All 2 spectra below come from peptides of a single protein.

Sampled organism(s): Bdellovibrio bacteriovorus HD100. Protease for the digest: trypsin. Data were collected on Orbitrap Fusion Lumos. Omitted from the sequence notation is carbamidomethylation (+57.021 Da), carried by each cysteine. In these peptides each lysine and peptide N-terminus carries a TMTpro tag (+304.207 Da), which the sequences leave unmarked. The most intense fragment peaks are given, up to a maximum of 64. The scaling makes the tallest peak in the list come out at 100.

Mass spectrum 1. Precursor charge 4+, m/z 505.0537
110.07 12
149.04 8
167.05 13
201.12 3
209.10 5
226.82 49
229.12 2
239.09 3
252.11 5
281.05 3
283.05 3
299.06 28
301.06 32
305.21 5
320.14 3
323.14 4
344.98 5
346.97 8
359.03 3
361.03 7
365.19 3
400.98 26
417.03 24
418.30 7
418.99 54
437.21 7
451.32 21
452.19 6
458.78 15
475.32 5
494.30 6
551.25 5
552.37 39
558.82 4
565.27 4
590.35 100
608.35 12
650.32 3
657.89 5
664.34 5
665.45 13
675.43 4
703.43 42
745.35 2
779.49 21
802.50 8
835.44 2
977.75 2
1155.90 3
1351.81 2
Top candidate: LGDIVVEAHNITK - 0.99
Peak annotations:
110.07 12 immonium H
149.04 8 ?
167.05 13 ?
201.12 3 int(DI-CO)
209.10 5 int(AH)
226.82 49 ?
229.12 2 int(DI)
239.09 3 ?
252.11 5 int(HN)
281.05 3 ?
283.05 3 ?
299.06 28 ?
301.06 32 ?
305.21 5 tag ion
320.14 3 ?
323.14 4 int(AHN)
344.98 5 ?
346.97 8 ?
359.03 3 ?
361.03 7 ?
365.19 3 int(HNI)
400.98 26 ?
417.03 24 ?
418.30 7 b1
418.99 54 ?
437.21 7 int(VEAH)
451.32 21 y1
452.19 6 int(EAHN)
458.78 15 y5²⁺
475.32 5 b2
494.30 6 y6²⁺
551.25 5 ?
552.37 39 y2
558.82 4 y7²⁺
565.27 4 ?
590.35 100 b3
608.35 12 y8²⁺
650.32 3 ?
657.89 5 y9²⁺
664.34 5 ?
665.45 13 y3
675.43 4 a4
703.43 42 b4
745.35 2 ?
779.49 21 y4
802.50 8 b5
835.44 2 ?
977.75 2 ?
1155.90 3 ?
1351.81 2 ?

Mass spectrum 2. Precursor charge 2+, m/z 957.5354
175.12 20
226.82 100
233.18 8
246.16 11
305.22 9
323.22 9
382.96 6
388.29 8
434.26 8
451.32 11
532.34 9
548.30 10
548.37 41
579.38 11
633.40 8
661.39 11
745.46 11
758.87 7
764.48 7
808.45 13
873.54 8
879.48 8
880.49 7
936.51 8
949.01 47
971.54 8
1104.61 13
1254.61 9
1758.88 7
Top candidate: ENIFAGMGELPK - 0.99
Peak annotations:
175.12 20 ?
226.82 100 ?
233.18 8 ?
246.16 11 ?
305.22 9 tag ion
323.22 9 ?
382.96 6 ?
388.29 8 ?
434.26 8 b1
451.32 11 y1
532.34 9 ?
548.30 10 b2
548.37 41 y2
579.38 11 ?
633.40 8 a3
661.39 11 b3
745.46 11 ?
758.87 7 ?
764.48 7 ?
808.45 13 b4
873.54 8 ?
879.48 8 b5
880.49 7 ?
936.51 8 b6
949.01 47 precursor-NH3²⁺
971.54 8 ?
1104.61 13 ?
1254.61 9 ?
1758.88 7 ?

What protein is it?
Energy-dependent translational throttle protein EttA (ettA, Q6MNC7).

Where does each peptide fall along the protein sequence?
ENIFAGMGELPK (89-100), LGDIVVEAHNITK (323-335).

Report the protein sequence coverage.
25 of its 556 residues (4%).